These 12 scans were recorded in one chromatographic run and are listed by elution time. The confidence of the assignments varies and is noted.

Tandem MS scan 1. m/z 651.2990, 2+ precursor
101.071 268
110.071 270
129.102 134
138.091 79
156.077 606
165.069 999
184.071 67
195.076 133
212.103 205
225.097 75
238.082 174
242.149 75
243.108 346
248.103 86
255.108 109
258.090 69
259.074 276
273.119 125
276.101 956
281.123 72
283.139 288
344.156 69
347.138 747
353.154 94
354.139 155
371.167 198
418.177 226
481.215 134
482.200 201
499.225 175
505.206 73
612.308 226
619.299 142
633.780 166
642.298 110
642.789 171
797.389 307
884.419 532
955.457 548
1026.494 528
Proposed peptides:
1. M(+15.99)QAASGQLQQSH (confidence 0.99)
Modifications: oxidation on M1; Error: +0.3 ppm; Bond coverage: 9 of 11
Assigned peaks: 101.071: imm Q | 110.071: imm H | 156.077: y1 | 212.103: b2-CH4SO | 225.097: y2-H2O | 242.149: internal QL | 243.108: y2 | 248.103: a2 | 255.108: internal SGQ-H2O | 258.090: b2-H2O | 259.074: b2-NH3 | 273.119: internal SGQ | 276.101: b2 | 283.139: b3-CH4SO | 344.156: internal QQS | 347.138: b3 | 353.154: y3-H2O | 354.139: y3-NH3 | 371.167: y3 | 418.177: b4 | 481.215: y4-H2O | 482.200: y4-NH3 | 499.225: y4 | 505.206: b5 | 612.308: y5 | 619.299: precursor-CH4SO++ | 642.298: precursor-H2O++ | 642.789: precursor-NH3++ | 797.389: y7 | 884.419: y8 | 955.457: y9 | 1026.494: y10

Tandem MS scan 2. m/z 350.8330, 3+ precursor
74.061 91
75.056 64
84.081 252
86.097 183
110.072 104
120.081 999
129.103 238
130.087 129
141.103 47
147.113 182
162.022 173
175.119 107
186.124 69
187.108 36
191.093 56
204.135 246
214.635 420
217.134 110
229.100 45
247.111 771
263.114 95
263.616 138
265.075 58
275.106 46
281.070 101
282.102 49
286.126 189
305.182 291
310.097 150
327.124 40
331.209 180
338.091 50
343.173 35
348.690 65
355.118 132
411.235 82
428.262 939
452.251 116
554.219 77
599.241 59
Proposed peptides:
1. C(+57.02)H(+57.02)PFFTGK (confidence 0.45)
2. (+57.02)-C(+57.02)HPFFTGK (confidence 0.25)
3. other (confidence 0.30)
Too few site-determining ions to place the modification firmly.
Assigned peaks under the best match: 74.061: y1++ | 84.081: imm K-NH3 | 110.072: imm H | 120.081: imm F | 129.103: y1-H2O | 130.087: y1-NH3 | 147.113: y1 | 186.124: y2-H2O | 187.108: y2-NH3 | 204.135: y2 | 305.182: y3 | 327.124: a2 | 348.690: y6++ | 355.118: b2 | 452.251: y4 | 599.241: b4

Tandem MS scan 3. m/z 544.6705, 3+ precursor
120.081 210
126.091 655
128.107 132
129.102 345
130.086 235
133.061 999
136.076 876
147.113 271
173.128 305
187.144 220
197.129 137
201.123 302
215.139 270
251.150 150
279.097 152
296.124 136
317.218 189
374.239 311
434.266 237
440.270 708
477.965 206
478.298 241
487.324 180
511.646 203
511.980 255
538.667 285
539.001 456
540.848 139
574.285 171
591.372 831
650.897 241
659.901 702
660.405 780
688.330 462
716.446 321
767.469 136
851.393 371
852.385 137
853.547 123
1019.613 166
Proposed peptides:
1. VTIHTARPGIVIGK(+42.01)K (confidence 0.90)
Modifications: acetylation on K14; Error: +0.9 ppm; Bond coverage: 10 of 14
Assigned peaks: 126.091: imm K(ac)-NH3 | 129.102: y1-H2O | 130.086: y1-NH3 | 147.113: y1 | 173.128: a2 | 201.123: b2 | 317.218: y2 | 374.239: y3 | 440.270: y12+++ | 477.965: y13+++ | 478.298: y13+++ isotope | 487.324: y4 | 511.646: y14+++ | 511.980: y14+++ isotope | 538.667: precursor-H2O+++ | 539.001: precursor-H2O+++ isotope | 540.848: y10++ | 591.372: y11++ | 650.897: y12-H2O++ | 659.901: y12++ | 660.405: y12++ isotope | 716.446: y13++ | 853.547: y8

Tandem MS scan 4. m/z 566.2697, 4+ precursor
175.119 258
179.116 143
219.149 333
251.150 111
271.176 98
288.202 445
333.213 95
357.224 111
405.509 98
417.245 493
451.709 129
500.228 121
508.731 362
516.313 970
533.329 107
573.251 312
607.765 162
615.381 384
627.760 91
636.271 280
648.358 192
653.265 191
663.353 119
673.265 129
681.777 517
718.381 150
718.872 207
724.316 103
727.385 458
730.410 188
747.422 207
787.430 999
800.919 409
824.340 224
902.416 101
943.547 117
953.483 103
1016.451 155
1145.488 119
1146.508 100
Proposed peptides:
1. LHVH(+57.02)DENNEC(+57.02)GIGDVVEIR (confidence 0.35)
2. LHVHDE(+57.02)NNEC(+57.02)GIGDVVEIR (confidence 0.15)
3. LHVHD(+57.02)ENNEC(+57.02)GIGDVVEIR (confidence 0.15)
4. other (confidence 0.35)
Too few site-determining ions to place the modification firmly.
Assigned peaks under the best match: 175.119: y1 | 251.150: b2 | 271.176: y2-NH3 | 288.202: y2 | 417.245: y3 | 451.709: b7++ | 508.731: b8++ | 516.313: y4 | 573.251: b9++ | 615.381: y5 | 653.265: b10++ | 673.265: b11-NH3++ | 681.777: b11++ | 730.410: y6 | 787.430: y7 | 824.340: b14++ | 902.416: b7 | 1016.451: b8 | 1145.488: b9

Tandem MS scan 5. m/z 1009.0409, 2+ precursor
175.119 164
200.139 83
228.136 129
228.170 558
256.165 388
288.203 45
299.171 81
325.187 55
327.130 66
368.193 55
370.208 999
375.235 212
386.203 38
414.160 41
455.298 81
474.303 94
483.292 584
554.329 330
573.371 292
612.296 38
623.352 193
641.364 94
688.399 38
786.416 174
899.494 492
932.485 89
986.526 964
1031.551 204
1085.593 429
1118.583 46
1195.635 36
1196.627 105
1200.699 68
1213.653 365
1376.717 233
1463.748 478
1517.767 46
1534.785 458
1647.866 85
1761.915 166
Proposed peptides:
1. (+57.02)-VVNIASYQVSPNDVVSIR (confidence 0.70)
2. other (confidence 0.30)
Assigned peaks: 175.119: y1 | 200.139: internal NI-CO | 228.136: internal NI | 228.170: a2 | 256.165: b2 | 288.203: y2 | 299.171: internal NIA | 327.130: internal PND | 370.208: b3 | 375.235: y3 | 386.203: internal NIAS | 414.160: internal SPND | 455.298: a4 | 474.303: y4 | 483.292: b4 | 554.329: b5 | 573.371: y5 | 612.296: internal PNDVVS | 623.352: b6-H2O | 641.364: b6 | 688.399: y6 | 786.416: b7-H2O | 899.494: y8 | 932.485: b8 | 986.526: y9 | 1031.551: b9 | 1085.593: y10 | 1118.583: b10 | 1195.635: y11-H2O | 1196.627: y11-NH3 | 1213.653: y11 | 1376.717: y12 | 1463.748: y13 | 1517.767: y14-NH3 | 1534.785: y14 | 1647.866: y15 | 1761.915: y16

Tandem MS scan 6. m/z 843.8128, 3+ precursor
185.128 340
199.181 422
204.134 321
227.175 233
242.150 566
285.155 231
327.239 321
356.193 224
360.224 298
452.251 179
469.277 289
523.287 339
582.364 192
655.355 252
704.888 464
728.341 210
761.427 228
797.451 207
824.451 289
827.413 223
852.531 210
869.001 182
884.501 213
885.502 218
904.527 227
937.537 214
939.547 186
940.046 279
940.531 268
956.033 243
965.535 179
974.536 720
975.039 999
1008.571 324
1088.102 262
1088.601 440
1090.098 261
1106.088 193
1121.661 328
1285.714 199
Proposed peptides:
1. IAGINIPDHK(+42.01)HAVIALTSIYGVGK (confidence 0.75)
2. other (confidence 0.25)
Assigned peaks: 185.128: b2 | 204.134: y2 | 242.150: b3 | 285.155: internal GIN | 356.193: internal AGIN | 360.224: y4 | 452.251: b5-NH3 | 469.277: b5 | 523.287: y5 | 582.364: b6 | 655.355: b12++ | 704.888: b13++ | 761.427: b14++ | 824.451: y8 | 937.537: y9 | 965.535: y18-H2O++ | 974.536: y18++ | 975.039: y18++ isotope | 1008.571: y10 | 1088.102: y20++ | 1088.601: y20++ isotope | 1121.661: y11

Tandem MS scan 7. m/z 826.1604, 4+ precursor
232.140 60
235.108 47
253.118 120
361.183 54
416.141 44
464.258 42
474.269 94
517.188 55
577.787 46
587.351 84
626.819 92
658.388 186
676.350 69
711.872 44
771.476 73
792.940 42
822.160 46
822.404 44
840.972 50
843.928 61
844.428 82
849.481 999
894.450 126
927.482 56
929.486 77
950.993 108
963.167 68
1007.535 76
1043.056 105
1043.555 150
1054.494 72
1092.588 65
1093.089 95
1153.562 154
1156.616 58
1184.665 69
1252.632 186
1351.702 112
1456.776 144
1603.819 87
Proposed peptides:
1. DANDTGSTEVQVALLTAQINHLQGH(+57.02)FAEHK (confidence 0.10)
2. DANDTGSTEVQVALLTAQINHLQGHFAEH(+57.02)K (confidence 0.10)
3. DANDTGSTEVQVALLTAQINH(+57.02)LQGHFAEHK (confidence 0.10)
4. other (confidence 0.70)
Too few site-determining ions to place the modification firmly.
Assigned peaks under the best match: 416.141: b4 | 517.188: b5 | 843.928: y14++ | 844.428: y14++ isotope | 894.450: y15++ | 950.993: y16++ | 1007.535: y17++ | 1043.056: y18++ | 1043.555: y18++ isotope | 1092.588: y19++ | 1093.089: y19++ isotope | 1156.616: y20++

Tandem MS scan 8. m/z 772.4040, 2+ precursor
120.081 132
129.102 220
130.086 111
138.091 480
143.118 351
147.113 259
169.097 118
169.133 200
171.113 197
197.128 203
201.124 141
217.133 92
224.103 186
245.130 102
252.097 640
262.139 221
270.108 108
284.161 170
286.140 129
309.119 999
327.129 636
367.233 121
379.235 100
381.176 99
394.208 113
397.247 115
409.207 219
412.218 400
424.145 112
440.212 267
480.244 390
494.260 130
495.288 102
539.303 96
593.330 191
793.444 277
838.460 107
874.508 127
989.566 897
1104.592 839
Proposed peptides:
1. D(-18.01)ATGIDPVSLIAFDK (confidence 0.60)
2. DAT(-18.01)GIDPVSLIAFDK (confidence 0.25)
Too few site-determining ions to place the modification firmly.
Assigned peaks under the best match: 120.081: imm F | 129.102: y1-H2O | 130.086: y1-NH3 | 143.118: internal GI-CO | 147.113: y1 | 169.133: internal PV-CO | 171.113: internal GI | 197.128: internal PV | 201.124: internal SL | 252.097: b3-H2O | 262.139: y2 | 270.108: b3 | 284.161: internal PVS | 286.140: internal GID | 309.119: b4-H2O | 327.129: b4 | 397.247: internal PVSL | 409.207: y3 | 412.218: a5 | 440.212: b5 | 480.244: y4 | 495.288: y9++ | 593.330: y5 | 793.444: y7 | 874.508: y8-H2O | 989.566: y9 | 1104.592: y10

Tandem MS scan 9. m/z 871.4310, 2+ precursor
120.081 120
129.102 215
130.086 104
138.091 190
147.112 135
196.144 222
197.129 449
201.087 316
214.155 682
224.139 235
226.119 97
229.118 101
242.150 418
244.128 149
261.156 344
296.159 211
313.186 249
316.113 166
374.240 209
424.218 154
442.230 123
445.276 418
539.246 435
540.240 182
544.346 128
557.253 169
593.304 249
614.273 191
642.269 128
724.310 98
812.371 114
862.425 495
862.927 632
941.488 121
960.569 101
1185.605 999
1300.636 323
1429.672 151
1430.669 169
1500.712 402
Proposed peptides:
1. QLAEDPFNN(-17.03)WVALNK (confidence 0.35)
2. QLAEDPFN(-17.03)NWVALNK (confidence 0.35)
3. other (confidence 0.30)
Too few site-determining ions to place the modification firmly.
Assigned peaks under the best match: 120.081: imm F | 129.102: y1-H2O | 130.086: y1-NH3 | 147.112: y1 | 201.087: internal AE | 214.155: a2 | 224.139: b2-H2O | 242.150: b2 | 244.128: y2-NH3 | 261.156: y2 | 296.159: b3-NH3 | 313.186: b3 | 316.113: internal AED | 374.240: y3 | 424.218: b4-H2O | 442.230: b4 | 445.276: y4 | 539.246: b5-H2O | 544.346: y5 | 557.253: b5 | 593.304: y10++ | 642.269: internal PFNN(-17.03)W | 862.425: precursor-H2O++ | 862.927: precursor-NH3++ | 941.488: y8 | 1185.605: y10 | 1300.636: y11 | 1429.672: y12 | 1430.669: y12 isotope | 1500.712: y13

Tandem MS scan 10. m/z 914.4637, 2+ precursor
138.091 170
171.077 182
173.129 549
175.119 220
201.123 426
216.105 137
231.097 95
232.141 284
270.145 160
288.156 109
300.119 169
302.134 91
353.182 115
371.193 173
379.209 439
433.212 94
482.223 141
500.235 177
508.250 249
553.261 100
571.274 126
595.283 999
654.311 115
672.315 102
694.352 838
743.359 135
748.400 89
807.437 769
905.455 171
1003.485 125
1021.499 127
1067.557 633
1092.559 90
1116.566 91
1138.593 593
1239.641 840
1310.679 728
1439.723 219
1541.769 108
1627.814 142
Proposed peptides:
1. MSLSTEATAKIVSEFGR as its M+1 isotope (confidence 0.90)
Modifications: none; Bond coverage: 7 of 16
Assigned peaks: 175.119: y1 | 232.141: y2 | 270.145: internal SLS-H2O | 288.156: internal SLS | 302.134: internal TEA | 379.209: y3 | 508.250: y4 | 595.283: y5 | 694.352: y6 | 807.437: y7 | 905.455: precursor-NH3++ | 1003.485: b10-NH3 | 1116.566: b11-NH3

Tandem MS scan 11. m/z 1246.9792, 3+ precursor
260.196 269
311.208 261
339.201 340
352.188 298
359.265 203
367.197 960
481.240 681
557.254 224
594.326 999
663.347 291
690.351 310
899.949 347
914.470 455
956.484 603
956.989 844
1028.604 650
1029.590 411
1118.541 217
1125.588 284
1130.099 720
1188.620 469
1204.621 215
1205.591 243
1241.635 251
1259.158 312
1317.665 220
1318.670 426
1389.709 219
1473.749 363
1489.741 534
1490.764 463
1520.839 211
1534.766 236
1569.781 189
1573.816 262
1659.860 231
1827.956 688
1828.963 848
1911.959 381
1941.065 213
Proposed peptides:
1. GN(-17.03)VINLSLGFSHPVDHQLPAGITAEC(+57.02)PTQTEIVLK (confidence 0.35)
2. other (confidence 0.65)
Assigned peaks: 260.196: y2 | 339.201: a4 | 359.265: y3 | 367.197: b4 | 481.240: b5 | 557.254: internal PTQTE | 594.326: b6 | 663.347: b7-H2O | 690.351: internal PVDHQL | 899.949: b17++ | 914.470: y17++ | 956.484: b18++ | 956.989: b18++ isotope | 1028.604: y9 | 1125.588: b22++ | 1188.620: y10 | 1204.621: b12-H2O | 1205.591: b12-NH3 | 1259.158: y23++ | 1317.665: y11 | 1318.670: y24-H2O++ | 1489.741: y13 | 1569.781: b30++ | 1659.860: y15 | 1827.956: y17 | 1828.963: y17 isotope | 1911.959: b18 | 1941.065: y18

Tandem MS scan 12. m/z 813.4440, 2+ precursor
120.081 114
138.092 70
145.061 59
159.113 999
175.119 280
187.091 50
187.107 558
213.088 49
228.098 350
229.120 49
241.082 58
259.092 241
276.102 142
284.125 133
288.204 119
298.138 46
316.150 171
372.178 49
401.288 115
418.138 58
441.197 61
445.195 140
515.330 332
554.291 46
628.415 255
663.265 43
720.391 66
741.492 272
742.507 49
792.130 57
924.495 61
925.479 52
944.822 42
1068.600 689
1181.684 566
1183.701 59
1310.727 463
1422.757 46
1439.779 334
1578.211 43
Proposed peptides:
1. SVEELN(-17.03)TELLNLLR (confidence 0.70)
2. other (confidence 0.30)
Assigned peaks: 159.113: a2 | 175.119: y1 | 187.107: b2 | 229.120: internal VE | 241.082: internal EE-H2O | 259.092: internal EE | 288.204: y2 | 298.138: b3-H2O | 316.150: b3 | 372.178: internal EEL | 401.288: y3 | 441.197: internal ELN(-17.03)T | 445.195: b4 | 515.330: y4 | 628.415: y5 | 720.391: y12++ | 741.492: y6 | 1068.600: y9 | 1181.684: y10 | 1310.727: y11 | 1422.757: y12-NH3 | 1439.779: y12

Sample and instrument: Protein digestion was performed with trypsin. Spectra were acquired by HCD fragmentation.